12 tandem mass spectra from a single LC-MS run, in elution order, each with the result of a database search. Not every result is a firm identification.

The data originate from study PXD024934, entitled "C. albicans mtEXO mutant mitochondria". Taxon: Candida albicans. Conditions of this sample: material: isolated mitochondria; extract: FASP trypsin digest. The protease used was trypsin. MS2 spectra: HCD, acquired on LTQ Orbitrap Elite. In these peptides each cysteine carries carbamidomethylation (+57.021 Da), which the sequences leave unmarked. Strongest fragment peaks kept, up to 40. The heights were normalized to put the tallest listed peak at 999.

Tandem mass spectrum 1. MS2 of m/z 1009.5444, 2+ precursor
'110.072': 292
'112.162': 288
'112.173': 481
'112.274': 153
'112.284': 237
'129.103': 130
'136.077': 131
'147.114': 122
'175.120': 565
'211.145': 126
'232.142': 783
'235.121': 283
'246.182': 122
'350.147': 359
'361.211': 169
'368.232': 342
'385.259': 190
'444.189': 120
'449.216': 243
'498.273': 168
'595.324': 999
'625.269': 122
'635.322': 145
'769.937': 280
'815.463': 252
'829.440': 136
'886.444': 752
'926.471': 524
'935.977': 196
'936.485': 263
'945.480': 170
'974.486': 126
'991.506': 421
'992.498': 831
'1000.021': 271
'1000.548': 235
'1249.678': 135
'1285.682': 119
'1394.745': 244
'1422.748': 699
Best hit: YVTDRPIPEITHPHDVK at M+1 [90%]
Explained intensity: 47% | Precursor neutral mass: 2017.074 Da (M+1 peak)
Labelled peaks: y5 (595.324) | b15²⁺ (886.444) | b12 (1422.748) | int PHD (350.147) | imm. H (110.072) | y13²⁺ (769.937) | parent-H2O²⁺ (1000.021) | b16²⁺ iso1 (936.485) | a12 (1394.745) | int PHDV (449.216) | b16²⁺ (935.977) | y3 (361.211) | y4 (498.273) | b5 (635.322) | imm. Y (136.077) | y1-H2O (129.103) | y2 (246.182) | y1 (147.114) | b11 (1285.682)

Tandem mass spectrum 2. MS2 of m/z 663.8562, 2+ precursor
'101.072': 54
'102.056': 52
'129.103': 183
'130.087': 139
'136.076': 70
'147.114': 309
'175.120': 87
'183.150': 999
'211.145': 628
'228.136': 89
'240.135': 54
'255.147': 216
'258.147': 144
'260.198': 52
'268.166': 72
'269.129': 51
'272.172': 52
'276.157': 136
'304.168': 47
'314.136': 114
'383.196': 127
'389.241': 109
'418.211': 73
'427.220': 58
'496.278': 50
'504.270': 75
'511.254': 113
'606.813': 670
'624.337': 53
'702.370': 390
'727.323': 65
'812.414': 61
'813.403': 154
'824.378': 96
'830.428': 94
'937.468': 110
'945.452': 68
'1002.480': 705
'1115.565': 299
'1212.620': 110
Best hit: IPIGDQPTDIEK at M+1 [99%]
Explained intensity: 86% | Precursor neutral mass: 1325.698 Da (M+1 peak)
Labelled peaks: a2 (183.150) | y9 (1002.480) | y11²⁺ (606.813) | b2 (211.145) | y6 (702.370) | y1 (147.114) | y10 (1115.565) | y1-H2O (129.103) | y7-NH3 (813.403) | y2-H2O (258.147) | y1-NH3 (130.087) | y2 (276.157) | int PIGD (383.196) | int PTD (314.136) | int PIGDQ (511.254) | b9 (937.468) | y11 (1212.620) | y3 (389.241) | y7 (830.428) | y4 (504.270) | int PIG (268.166) | y8 (945.452) | y7-H2O (812.414) | int PTDI (427.220) | imm. Q (101.072) | b6 (624.337) | imm. E (102.056) | b5 (496.278)

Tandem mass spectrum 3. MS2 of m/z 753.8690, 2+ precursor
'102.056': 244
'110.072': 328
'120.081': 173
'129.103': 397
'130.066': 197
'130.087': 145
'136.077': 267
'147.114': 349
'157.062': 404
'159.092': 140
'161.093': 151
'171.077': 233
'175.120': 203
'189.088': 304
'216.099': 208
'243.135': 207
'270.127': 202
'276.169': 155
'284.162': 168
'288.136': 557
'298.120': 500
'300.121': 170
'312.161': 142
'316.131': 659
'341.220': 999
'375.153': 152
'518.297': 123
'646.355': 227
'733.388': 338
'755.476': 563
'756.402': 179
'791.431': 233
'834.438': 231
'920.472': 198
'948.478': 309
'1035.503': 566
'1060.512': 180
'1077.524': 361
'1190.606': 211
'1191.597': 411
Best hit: EWIENTSGGNSAIK at M+1 [99%]
Explained intensity: 40% | Precursor neutral mass: 1505.723 Da (M+1 peak)
Labelled peaks: b2 (316.131) | a2 (288.136) | b2-H2O (298.120) | y1-H2O (129.103) | y11 (1077.524) | y1 (147.114) | y8 (733.388) | y10 (948.478) | a1 (102.056) | y9 (834.438) | y7 (646.355) | y12 (1190.606) | y1-NH3 (130.087) | imm. W (159.092)

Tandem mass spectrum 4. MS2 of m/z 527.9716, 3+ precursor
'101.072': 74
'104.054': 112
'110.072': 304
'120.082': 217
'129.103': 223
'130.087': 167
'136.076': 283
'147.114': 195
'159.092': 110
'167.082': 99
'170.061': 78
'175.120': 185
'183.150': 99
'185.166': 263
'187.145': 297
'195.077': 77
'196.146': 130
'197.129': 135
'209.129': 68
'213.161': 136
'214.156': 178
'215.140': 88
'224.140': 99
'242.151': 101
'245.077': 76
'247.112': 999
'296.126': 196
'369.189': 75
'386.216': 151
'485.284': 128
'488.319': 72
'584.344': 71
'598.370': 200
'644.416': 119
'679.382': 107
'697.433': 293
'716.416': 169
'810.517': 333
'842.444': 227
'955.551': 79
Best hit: no peptide assigned
Precursor neutral mass: 1580.893 Da

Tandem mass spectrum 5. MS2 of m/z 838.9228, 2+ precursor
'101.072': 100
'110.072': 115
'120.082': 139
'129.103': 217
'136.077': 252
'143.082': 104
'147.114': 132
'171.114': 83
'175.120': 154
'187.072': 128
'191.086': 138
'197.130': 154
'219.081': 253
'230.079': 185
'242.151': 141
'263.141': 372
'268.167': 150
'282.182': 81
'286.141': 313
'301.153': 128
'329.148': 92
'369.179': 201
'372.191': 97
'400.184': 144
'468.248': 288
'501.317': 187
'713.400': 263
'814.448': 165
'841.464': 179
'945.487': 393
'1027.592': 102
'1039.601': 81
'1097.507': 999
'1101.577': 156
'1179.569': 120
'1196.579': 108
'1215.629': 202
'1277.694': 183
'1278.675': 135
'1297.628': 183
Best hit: SMLQNGVMTPDLNVR at M+2 [95%]
Explained intensity: 26% | Precursor neutral mass: 1675.831 Da (M+2 peak)
Labelled peaks: y8 (945.487) | y6 (713.400) | b2 (219.081) | y11 (1215.629) | y4 (501.317) | y7 (814.448) | y10 (1101.577) | y1 (175.120) | a2 (191.086) | imm. Q (101.072)

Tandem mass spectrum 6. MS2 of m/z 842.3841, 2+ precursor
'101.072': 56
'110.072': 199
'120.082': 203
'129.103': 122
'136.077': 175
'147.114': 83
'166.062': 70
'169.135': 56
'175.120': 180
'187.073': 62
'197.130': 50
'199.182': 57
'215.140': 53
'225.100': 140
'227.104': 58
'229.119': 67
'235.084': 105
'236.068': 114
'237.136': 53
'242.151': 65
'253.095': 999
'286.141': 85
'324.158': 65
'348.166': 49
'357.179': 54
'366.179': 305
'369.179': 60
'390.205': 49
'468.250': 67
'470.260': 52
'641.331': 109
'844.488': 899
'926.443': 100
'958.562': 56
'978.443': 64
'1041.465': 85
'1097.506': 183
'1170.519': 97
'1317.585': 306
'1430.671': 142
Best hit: DHIFEDSYQEIMR at M+1 [99%]
Explained intensity: 55% | Precursor neutral mass: 1682.754 Da (M+1 peak)
Labelled peaks: b2 (253.095) | y10 (1317.585) | b3 (366.179) | imm. F (120.082) | imm. H (110.072) | y1 (175.120) | imm. Y (136.077) | y11 (1430.671) | a2 (225.100) | b2-H2O (235.084) | y7 (926.443) | y9 (1170.519) | y8 (1041.465) | imm. Q (101.072) | int IFE (390.205) | b3-H2O (348.166)

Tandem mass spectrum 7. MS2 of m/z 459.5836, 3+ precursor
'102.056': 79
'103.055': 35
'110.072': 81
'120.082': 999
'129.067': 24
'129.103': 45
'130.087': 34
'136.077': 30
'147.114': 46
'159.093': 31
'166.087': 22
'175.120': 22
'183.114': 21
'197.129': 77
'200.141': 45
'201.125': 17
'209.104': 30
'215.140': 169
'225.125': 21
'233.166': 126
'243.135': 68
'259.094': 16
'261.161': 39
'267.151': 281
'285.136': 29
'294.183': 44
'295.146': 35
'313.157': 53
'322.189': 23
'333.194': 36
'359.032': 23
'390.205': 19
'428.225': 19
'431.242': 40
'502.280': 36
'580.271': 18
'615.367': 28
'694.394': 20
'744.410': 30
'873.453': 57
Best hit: FLEIEELAHFK at M+1 [99%]
Explained intensity: 72% | Precursor neutral mass: 1375.729 Da (M+1 peak)
Labelled peaks: imm. F (120.082) | int LE-CO (215.140) | a2 (233.166) | imm. H (110.072) | imm. E (102.056) | int LE (243.135) | y7 (873.453) | y1 (147.114) | y1-H2O (129.103) | y2 (294.183) | y3 (431.242) | b2 (261.161) | y4 (502.280) | y1-NH3 (130.087) | y6 (744.410) | int AH (209.104) | int HF (285.136) | y5 (615.367) | int LAH (322.189) | int LE-H2O (225.125) | b3 (390.205) | y7-H2O²⁺ (428.225) | int EE (259.094)

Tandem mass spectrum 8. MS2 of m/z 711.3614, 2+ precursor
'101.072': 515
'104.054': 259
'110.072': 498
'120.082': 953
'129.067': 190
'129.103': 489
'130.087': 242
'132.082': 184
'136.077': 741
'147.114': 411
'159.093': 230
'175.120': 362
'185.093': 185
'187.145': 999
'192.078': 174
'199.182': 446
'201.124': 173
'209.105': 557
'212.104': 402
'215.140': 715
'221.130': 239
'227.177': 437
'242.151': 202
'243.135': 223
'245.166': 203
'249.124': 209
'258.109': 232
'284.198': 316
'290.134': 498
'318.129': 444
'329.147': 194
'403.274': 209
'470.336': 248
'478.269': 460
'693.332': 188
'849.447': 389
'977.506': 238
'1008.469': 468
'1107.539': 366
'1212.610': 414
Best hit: TLLSCYGFPFSK at M+2 [50%]
Precursor neutral mass: 1420.708 Da (M+2 peak)
Labelled peaks: a2 (187.145) | imm. F (120.082) | imm. Y (136.077) | b2 (215.140) | y1-H2O (129.103) | y4 (478.269) | y1 (147.114) | y1-NH3 (130.087)

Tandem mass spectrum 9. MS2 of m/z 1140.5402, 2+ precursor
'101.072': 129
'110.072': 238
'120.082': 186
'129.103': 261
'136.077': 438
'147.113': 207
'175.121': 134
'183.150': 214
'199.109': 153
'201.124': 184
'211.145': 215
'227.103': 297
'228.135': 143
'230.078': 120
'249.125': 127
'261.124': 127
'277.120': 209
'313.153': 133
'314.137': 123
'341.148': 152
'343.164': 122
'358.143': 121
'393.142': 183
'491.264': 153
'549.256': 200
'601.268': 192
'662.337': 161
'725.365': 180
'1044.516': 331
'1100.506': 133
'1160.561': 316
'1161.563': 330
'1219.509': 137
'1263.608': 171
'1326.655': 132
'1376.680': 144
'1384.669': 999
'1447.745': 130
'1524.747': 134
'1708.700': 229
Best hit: EFLNDYIPENPGDIITEDGK at M+1 [65%] or EFLN[+0.9840]DYIPENPGDIITEDGK [20%]
A deamidated peptide is hard to tell from a heavier isotope of the unmodified one.
Precursor neutral mass: 2279.066 Da (M+1 peak)
Labelled peaks, assuming the first: y13 (1384.669) | imm. Y (136.077) | y10 (1044.516) | y1-H2O (129.103) | b2 (277.120) | y1 (147.113) | y5 (549.256) | b5-H2O (601.268) | imm. F (120.082) | int NDY (393.142) | y6 (662.337) | int PEN (341.148) | a2 (249.125) | int LND (343.164)

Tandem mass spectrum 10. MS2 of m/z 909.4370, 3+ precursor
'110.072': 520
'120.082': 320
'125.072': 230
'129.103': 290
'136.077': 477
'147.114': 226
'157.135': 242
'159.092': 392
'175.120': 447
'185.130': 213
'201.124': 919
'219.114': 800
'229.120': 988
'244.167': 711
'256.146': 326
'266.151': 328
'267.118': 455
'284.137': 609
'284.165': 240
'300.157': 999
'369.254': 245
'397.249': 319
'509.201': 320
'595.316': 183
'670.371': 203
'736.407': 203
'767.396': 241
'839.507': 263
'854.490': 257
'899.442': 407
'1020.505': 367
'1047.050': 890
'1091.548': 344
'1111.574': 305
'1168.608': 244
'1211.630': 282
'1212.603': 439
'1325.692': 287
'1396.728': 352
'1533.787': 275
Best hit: YMPWIIDEYHAFTNTN[+0.9840]SPTSIPK [25%] or YMPWIIDEYHAFTN[+0.9840]TNSPTSIPK [20%]
Precursor neutral mass: 2725.289 Da
Labelled peaks, assuming the first: y2 (244.167) | imm. H (110.072) | imm. Y (136.077) | a2 (267.118) | imm. W (159.092) | imm. F (120.082) | y1-H2O (129.103) | y1 (147.114)

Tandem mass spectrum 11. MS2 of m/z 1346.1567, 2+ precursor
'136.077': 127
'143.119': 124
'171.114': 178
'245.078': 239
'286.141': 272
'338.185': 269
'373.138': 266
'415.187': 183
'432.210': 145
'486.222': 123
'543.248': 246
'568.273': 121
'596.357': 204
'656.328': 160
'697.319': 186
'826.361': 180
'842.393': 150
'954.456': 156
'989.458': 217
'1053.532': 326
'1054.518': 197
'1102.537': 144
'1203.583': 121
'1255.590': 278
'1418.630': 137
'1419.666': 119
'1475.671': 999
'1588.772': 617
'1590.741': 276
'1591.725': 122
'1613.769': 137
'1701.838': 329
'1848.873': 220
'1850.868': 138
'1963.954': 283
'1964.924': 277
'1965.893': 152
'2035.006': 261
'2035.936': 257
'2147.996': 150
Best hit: GIDEQLADFIIGYSDVKEETEYR at M+1 [99%]
Explained intensity: 75% | Precursor neutral mass: 2690.299 Da (M+1 peak)
Labelled peaks: y12 (1475.671) | y13 (1588.772) | y14 (1701.838) | y8 (1053.532) | y16 (1963.954) | y10 (1255.590) | b3 (286.141) | y2 (338.185) | int DEQ (373.138) | y17 (2035.006) | b5 (543.248) | int DE (245.078) | y15 (1848.873) | b9 (989.458) | y5 (697.319) | b4 (415.187) | y6 (826.361) | b2 (171.114) | b6 (656.328) | y7 (954.456) | b8 (842.393) | b10 (1102.537) | y11 (1418.630) | imm. Y (136.077) | a2 (143.119) | int IDEQ (486.222) | y4 (568.273)

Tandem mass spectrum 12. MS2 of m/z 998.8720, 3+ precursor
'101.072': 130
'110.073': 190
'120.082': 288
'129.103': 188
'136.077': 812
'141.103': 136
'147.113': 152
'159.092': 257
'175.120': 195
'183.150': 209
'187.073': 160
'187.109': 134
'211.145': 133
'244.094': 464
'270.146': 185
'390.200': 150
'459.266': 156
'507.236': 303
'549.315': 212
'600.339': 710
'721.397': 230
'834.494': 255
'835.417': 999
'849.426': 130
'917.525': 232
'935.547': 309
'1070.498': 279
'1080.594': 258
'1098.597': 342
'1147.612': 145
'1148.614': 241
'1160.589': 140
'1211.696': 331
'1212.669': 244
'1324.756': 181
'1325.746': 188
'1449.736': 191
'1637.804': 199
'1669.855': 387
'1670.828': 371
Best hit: LGQHITALTYLLPPEWTNTMLPLQDK at M+1 [90%]
Explained intensity: 69% | Precursor neutral mass: 2993.594 Da (M+1 peak)
Labelled peaks: y14²⁺ (835.417) | imm. Y (136.077) | y5 (600.339) | int QD (244.094) | y14 (1669.855) | b10 (1098.597) | b11 (1211.696) | b9 (935.547) | b10-H2O (1080.594) | imm. W (159.092) | b8 (834.494) | b9-H2O (917.525) | b7 (721.397) | b5 (549.315) | int LP-CO (183.150) | imm. H (110.073) | y1-H2O (129.103) | b12 (1324.756) | b9-H2O²⁺ (459.266) | y1 (147.113) | y3 (390.200) | y10 (1160.589) | int LP (211.145) | imm. Q (101.072)